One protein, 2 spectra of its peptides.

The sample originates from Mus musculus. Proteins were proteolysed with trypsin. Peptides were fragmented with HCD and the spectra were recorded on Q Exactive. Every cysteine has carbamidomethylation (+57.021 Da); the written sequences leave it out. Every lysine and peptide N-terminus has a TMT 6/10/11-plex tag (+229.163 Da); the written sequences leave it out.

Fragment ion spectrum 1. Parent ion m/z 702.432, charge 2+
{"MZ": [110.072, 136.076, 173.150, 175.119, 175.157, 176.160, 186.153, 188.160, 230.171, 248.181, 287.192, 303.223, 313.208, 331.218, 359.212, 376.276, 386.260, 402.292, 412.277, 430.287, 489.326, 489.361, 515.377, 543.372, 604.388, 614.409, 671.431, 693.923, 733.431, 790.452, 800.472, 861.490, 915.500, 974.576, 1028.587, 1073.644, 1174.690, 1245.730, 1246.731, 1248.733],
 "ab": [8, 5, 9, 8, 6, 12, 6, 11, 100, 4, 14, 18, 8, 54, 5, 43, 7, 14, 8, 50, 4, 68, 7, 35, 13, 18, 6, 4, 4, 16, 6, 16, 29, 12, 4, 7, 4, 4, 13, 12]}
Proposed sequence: TVLAGEDLK, 0.99
Peaks accounted for: 230.171 [whole tag], 303.223 [a1+], 331.218 [b1+], 376.276 [y1+], 402.292 [a2+], 412.277 [b2-H2O+], 430.287 [b2+], 489.361 [y2+], 515.377 [a3+], 543.372 [b3+], 604.388 [y3+], 614.409 [b4+], 671.431 [b5+], 693.923 [precursor-NH3++], 733.431 [y4+], 790.452 [y5+], 800.472 [b6+], 861.490 [y6+], 915.500 [b7+], 974.576 [y7+], 1028.587 [b8+], 1073.644 [y8+]

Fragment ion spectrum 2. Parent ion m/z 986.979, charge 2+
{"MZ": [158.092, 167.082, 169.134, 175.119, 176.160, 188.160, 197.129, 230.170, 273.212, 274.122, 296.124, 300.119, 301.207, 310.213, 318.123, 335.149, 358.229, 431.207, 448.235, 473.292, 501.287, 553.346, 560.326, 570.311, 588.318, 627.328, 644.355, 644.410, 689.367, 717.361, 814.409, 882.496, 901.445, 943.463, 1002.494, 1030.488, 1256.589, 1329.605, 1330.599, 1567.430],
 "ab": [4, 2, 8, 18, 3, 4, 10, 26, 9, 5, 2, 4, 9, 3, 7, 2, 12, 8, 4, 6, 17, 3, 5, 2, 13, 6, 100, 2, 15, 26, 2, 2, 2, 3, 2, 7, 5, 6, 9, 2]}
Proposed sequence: AGE[Methyl]SEPSEPSDPVLCR, 0.90
Peaks accounted for: 158.092 [y1-NH3+], 169.134 [int. PV-CO], 175.119 [y1+], 197.129 [int. PV], 230.170 [whole tag], 273.212 [a1+], 274.122 [int. LC], 300.119 [int. PSD], 301.207 [b1+], 310.213 [int. PVL], 318.123 [y2-NH3+], 335.149 [y2+], 358.229 [b2+], 431.207 [y3-NH3+], 448.235 [y3+], 473.292 [a3+], 501.287 [b3+], 560.326 [a4+], 570.311 [b4-H2O+], 588.318 [b4+], 627.328 [y5-NH3+], 644.355 [y5+], 689.367 [a5+], 717.361 [b5+], 814.409 [b6+], 901.445 [b7+], 943.463 [y8+], 1002.494 [a8+], 1030.488 [b8+], 1256.589 [y11+], 1329.605 [b11+], 1330.599 [b11+ isotope]

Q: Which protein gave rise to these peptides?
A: Titin (Ttn, A2ASS6).